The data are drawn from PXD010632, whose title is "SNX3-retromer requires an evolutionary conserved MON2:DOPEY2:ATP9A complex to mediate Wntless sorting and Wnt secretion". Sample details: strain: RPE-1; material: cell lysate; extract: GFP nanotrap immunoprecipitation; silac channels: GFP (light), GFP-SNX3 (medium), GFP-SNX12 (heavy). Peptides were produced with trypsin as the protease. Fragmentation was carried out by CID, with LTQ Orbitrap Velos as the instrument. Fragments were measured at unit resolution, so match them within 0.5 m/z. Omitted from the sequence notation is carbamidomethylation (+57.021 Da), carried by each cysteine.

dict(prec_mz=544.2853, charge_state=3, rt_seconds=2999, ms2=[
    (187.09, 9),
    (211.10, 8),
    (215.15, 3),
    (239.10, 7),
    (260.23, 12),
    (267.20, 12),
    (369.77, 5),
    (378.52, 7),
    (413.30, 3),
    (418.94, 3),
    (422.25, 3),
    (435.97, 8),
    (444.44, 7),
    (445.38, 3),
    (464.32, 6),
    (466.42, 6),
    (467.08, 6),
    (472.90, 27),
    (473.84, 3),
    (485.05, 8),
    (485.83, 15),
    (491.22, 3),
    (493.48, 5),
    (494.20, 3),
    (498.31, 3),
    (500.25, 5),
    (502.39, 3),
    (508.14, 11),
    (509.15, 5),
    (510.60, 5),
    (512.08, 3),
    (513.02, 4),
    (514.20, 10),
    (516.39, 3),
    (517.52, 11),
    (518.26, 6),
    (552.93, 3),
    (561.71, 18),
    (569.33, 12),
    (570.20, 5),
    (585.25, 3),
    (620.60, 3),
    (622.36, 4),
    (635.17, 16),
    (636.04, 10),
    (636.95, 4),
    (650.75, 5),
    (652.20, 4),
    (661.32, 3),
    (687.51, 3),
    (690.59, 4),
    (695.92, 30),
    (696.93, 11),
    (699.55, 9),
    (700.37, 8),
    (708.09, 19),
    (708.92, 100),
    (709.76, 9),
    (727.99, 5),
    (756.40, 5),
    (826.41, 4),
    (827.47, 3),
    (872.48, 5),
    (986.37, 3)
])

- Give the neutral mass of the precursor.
  The m/z less the proton mass (1.00728), all multiplied by 3, is 1629.834 Da.

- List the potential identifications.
  TIFFK[+8.0142]DDGNYK[+8.0142]TR[+10.0083] [very strong, 99%]

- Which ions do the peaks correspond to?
  y11²⁺: 708.92
y9²⁺: 561.71
y10²⁺: 635.17
a2: 187.09
y5: 699.55
y6: 756.40
y8: 986.37
y4: 585.25
b2: 215.15
y3: 422.25
b4-H2O: 491.22

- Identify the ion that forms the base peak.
  m/z 708.92, ion y11²⁺, the last 11 residues (FFKDDGNYKTR), charge 2+.

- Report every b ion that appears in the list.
  b2.